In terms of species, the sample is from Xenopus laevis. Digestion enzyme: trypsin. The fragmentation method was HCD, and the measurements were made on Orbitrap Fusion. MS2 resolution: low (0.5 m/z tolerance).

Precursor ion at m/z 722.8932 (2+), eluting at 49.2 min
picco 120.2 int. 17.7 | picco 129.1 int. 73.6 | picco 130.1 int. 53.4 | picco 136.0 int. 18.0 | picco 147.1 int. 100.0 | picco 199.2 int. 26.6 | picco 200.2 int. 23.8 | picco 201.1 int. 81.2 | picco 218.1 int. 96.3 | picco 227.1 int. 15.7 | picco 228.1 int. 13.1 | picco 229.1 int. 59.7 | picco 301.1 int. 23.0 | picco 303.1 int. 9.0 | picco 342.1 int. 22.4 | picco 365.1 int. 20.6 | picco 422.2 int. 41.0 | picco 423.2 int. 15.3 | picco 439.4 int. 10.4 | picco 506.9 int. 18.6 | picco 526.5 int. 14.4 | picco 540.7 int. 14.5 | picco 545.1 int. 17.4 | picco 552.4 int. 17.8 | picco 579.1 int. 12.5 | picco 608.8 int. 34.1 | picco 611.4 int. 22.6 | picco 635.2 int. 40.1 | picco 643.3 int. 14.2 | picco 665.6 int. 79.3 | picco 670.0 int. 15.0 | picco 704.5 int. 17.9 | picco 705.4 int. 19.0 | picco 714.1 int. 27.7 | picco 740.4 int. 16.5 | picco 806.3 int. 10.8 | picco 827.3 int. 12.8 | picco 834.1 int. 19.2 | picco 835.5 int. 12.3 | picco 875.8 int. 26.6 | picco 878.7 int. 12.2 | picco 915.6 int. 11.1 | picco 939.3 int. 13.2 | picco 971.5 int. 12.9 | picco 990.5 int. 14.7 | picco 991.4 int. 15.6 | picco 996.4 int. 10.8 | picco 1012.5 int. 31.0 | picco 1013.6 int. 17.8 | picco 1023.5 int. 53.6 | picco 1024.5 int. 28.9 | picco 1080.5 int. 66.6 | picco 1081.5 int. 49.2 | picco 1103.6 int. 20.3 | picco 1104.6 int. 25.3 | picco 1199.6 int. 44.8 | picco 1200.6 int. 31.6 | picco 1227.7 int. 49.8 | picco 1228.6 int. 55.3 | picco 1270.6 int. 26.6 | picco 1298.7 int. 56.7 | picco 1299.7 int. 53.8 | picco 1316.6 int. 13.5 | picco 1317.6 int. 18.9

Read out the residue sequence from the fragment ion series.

The precursor sits at m/z 722.8932 with charge 2+, so the neutral mass is 1443.772 Da.

Series: y; read from: C-terminus; start: water plus a proton (19.018):
y1 147.1: +128.1 = K/Q
y2 218.1: +71.0 = A
y3 365.1: +147.0 = F
y4 422.2: +57.1 = G
y(n) 705.4: +283.2 = a gap consistent with P + W
y(n) 834.1: +128.7 = E
y(n) 990.5: +156.4 = R
y(n) 1103.6: +113.1 = L/I
From the end of the y ladder to the whole peptide (MH+): 341.2 = an unassigned stretch

From the N-terminus, the b series, with one proton (1.007) as its origin:
b2 229.1: +228.1 = a gap consistent with D + L/I, or E + V, or M + P, or N + N
b3 342.1: +113.0 = L/I
b5 611.4: +269.3 = a gap consistent with L/I + R
b6 740.4: +129.0 = E
b(n) 1023.5: +283.1 = a gap consistent with P + W
b(n) 1080.5: +57.0 = G
b(n) 1227.7: +147.2 = F
b(n) 1298.7: +71.0 = A
Subtract the last b ion from the whole peptide (MH+, less water): 128.1 = K/Q

From these steps alone: [228.1 Da]LLRE[283.1 Da]GFA(K/Q). Mass does not tell L from I, so L stands for either.

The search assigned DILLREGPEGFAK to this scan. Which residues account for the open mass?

DI accounts for the 228.1 gap (calc. 228.111).
GPE accounts for the 283.1 gap (calc. 283.117).
Its calculated mass is 1443.772 Da, and the precursor gives 1443.772.

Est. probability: 99%
Fragment assignments: 120.2 [immonium F], 129.1 [y1-H2O], 147.1 [y1], 201.1 [a2], 218.1 [y2], 229.1 [b2], 342.1 [b3], 365.1 [y3], 422.2 [y4], 423.2 [y4 M+1], 552.4 [y10++], 608.8 [y11++], 611.4 [b5], 665.6 [y12++], 705.4 [y7], 714.1 [precursor-H2O++], 740.4 [b6], 834.1 [y8], 990.5 [y9], 1023.5 [b9], 1024.5 [b9 M+1], 1080.5 [b10], 1081.5 [b10 M+1], 1103.6 [y10], 1227.7 [b11], 1298.7 [b12], 1299.7 [b12 M+1]